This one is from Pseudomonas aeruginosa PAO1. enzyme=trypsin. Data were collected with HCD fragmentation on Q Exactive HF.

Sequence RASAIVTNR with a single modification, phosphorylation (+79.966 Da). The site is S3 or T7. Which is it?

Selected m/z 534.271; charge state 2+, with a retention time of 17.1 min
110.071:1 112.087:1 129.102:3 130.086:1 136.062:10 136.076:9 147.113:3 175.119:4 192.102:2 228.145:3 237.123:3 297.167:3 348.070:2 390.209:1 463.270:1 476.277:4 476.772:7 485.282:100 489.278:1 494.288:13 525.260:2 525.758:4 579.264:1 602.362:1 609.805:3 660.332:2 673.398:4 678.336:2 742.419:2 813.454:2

Result: site S3, RAS(ph)AIVTNR. The signal assigned to b5+ at 579.264, y6+ at 673.398 and b6+ at 678.336 is compatible with S3 and not with T7.

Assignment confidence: 99%
Explained peaks: y1+ at 175.119, y3+ at 390.209, y4+ at 489.278, y5+ at 602.362, y6+ at 673.398, b2+ at 228.145, b5+ at 579.264, b6+ at 678.336, y7-H3PO4+ at 742.419, y8-H3PO4+ at 813.454, b3-H3PO4+ at 297.167, precursor-H3PO4++ at 485.282, precursor-H2O++ at 525.260, precursor-NH3++ at 525.758, immonium R-NH3 at 112.087